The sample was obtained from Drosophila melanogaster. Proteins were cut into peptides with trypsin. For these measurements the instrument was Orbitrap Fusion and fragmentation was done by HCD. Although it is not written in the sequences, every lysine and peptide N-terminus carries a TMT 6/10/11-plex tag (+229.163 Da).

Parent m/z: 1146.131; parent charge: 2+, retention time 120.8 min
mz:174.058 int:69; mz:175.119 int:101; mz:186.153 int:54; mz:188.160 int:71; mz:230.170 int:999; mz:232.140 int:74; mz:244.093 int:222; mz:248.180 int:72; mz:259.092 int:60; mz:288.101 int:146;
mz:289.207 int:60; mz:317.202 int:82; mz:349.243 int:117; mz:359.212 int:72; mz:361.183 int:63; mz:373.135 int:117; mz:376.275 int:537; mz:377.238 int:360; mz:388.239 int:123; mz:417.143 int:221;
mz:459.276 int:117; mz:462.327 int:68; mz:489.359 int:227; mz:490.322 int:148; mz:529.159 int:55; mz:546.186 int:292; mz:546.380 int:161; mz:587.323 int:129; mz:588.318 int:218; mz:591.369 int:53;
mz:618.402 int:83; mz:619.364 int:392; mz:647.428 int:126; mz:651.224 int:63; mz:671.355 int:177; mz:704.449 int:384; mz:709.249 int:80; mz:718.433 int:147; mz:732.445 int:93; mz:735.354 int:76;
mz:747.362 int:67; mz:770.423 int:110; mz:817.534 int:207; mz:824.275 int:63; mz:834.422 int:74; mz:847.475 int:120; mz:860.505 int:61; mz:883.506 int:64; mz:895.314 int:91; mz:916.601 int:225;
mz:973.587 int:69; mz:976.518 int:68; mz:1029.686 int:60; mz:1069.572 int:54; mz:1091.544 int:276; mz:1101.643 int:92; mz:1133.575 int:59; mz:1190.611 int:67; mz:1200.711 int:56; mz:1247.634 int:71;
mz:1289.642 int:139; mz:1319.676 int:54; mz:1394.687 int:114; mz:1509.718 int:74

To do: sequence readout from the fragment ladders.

The 2+ precursor at m/z 1146.131 corresponds to a neutral mass of 2290.247 Da.

y ions: C-terminus first, starting mass water plus a proton (19.018):
y1 376.275: +357.257 = K(+229.16)
y2 489.359: +113.084 = L/I
y3 618.402: +129.043 = E
y4 732.445: +114.043 = N
y5 860.505: +128.060 = Q
y6 973.587: +113.082 = L/I
y 1101.643: +128.056 = maybe Q, or A + G; order not shown
y 1200.711: +99.068 = V
From the final y ion to the full peptide (MH+): 1090.54 = an open gap

The b series goes from the N-terminus, and its starting value is a proton (1.007):
b1 377.238: +376.231 = F with the terminal +229.16
b2 490.322: +113.084 = L/I
b3 619.364: +129.042 = E
b4 718.433: +99.069 = V
b5 847.475: +129.042 = E
b6 976.518: +129.043 = E
b7 1091.544: +115.026 = D
b8 1190.611: +99.067 = V
b9 1247.634: +57.023 = G

Across the two ladders, b 1247.634 to the complement of y 973.587: 71.04 = A

FIEVEEDVGALQNELK matches; calculated mass 2290.246 Da. These steps cannot tell L from I.

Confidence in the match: 99%
Ions assigned: y1 at 376.275, y2 at 489.359, y3 at 618.402, y4 at 732.445, y5 at 860.505, y6 at 973.587, y8 at 1101.643, y9 at 1200.711, b1 at 377.238, b2 at 490.322, b3 at 619.364, b4 at 718.433, b5 at 847.475, b6 at 976.518, b7 at 1091.544, b8 at 1190.611, b9 at 1247.634, a1 at 349.243, a2 at 462.327, a3 at 591.369, whole tag at 230.170